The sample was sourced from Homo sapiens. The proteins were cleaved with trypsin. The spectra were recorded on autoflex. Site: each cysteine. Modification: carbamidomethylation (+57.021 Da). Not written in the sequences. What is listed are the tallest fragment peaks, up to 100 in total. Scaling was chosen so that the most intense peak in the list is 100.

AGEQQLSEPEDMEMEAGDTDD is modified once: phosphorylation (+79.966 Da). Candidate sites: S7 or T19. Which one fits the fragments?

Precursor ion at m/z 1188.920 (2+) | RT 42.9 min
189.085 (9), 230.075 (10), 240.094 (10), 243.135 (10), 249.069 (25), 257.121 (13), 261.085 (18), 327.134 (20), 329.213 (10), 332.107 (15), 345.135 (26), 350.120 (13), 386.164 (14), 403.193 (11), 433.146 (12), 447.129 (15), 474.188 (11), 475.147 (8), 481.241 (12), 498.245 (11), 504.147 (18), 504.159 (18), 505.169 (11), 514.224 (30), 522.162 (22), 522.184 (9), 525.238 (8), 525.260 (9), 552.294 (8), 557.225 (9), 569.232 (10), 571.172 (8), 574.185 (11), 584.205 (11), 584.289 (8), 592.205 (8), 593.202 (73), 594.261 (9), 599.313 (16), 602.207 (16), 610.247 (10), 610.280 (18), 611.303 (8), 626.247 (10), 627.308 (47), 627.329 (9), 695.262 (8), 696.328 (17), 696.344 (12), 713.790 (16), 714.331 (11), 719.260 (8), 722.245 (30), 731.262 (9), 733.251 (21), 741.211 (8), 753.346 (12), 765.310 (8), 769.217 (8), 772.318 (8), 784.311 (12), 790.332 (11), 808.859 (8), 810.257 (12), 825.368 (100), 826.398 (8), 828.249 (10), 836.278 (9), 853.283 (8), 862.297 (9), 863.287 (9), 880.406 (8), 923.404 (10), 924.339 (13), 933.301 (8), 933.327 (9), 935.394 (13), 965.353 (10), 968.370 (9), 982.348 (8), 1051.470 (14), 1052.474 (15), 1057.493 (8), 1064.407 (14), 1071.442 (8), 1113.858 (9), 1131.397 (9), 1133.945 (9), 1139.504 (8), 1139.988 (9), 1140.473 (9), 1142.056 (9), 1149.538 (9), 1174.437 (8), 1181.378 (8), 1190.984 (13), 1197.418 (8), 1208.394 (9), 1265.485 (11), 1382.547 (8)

Judged by y5 at 522.162, y6 at 593.202 and y7 at 722.245, the fit is to S7 and not to T19. The residue carrying it is S7: AGEQQLS[Phospho]EPEDMEMEAGDTDD.

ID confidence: near certain, 99%
Assigned peaks:
m/z 249.069: y2
m/z 350.120: y3
m/z 522.162: y5
m/z 593.202: y6
m/z 722.245: y7
m/z 853.283: y8
m/z 386.164: b4
m/z 514.224: b5
m/z 627.308: b6
m/z 332.107: y3-H2O
m/z 447.129: y4-H2O
m/z 504.159: y5-H2O
m/z 240.094: b3-H2O
m/z 610.280: b6-NH3
m/z 696.328: b7-H3PO4
m/z 825.368: b8-H3PO4
m/z 1051.470: b10-H3PO4
m/z 599.313: a6
m/z 602.207: int PEDME
m/z 733.251: int PEDMEM
m/z 1052.474: b10-H3PO4 isotope